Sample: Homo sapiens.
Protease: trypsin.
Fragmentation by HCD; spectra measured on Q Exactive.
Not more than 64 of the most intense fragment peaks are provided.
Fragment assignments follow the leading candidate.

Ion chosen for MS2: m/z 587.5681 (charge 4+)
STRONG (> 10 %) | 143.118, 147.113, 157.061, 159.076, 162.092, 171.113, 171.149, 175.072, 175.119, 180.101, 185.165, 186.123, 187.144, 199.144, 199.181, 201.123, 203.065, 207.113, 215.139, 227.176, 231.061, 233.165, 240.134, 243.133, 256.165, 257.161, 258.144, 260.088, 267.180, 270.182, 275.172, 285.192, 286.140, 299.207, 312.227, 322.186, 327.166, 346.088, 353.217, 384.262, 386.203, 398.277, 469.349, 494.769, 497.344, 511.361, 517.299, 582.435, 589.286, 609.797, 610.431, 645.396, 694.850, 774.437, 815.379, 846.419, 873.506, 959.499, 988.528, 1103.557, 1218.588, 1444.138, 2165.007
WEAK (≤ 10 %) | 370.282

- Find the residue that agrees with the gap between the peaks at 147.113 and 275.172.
  Spacing 128.059 -> glutamine (Q), residue mass 128.059.

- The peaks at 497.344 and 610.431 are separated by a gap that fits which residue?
  A residue mass of 113.084, that of leucine or isoleucine (L/I), matches the observed gap of 113.087.

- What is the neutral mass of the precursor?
  Using (m/z − 1.00728) × 4, the mass is 2346.243 Da.

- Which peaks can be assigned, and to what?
  147.113: y(1) +K, 275.172: y(2) +Q, 517.299: y(4) +LE, 645.396: y(5) +K, 774.437: y(6) +E, 873.506: y(7) +V, 988.528: y(8) +D, 494.769: y(8)^2, 1103.557: y(9) +D, 1218.588: y(10) +D, 609.797: y(10)^2, 694.850: y(12)^2 +GL, 186.123: b(2) +GK, 285.192: b(3) +V, 384.262: b(4) +V, 497.344: b(5) +L, 610.431: b(6) +L, 257.161: y(2)-H2O, 258.144: y(2)-NH3, 386.203: y(3)-H2O, 267.180: b(3)-H2O, 469.349: a(5), 582.435: a(6), 260.088: int SDG, 286.140: int DGL, 312.227: int VVL, 346.088: int DDD

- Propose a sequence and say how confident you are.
  GKVVLLFSDGLDDDVEKLEQK (99%)

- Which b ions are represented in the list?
  b2, b3, b4, b5 and b6.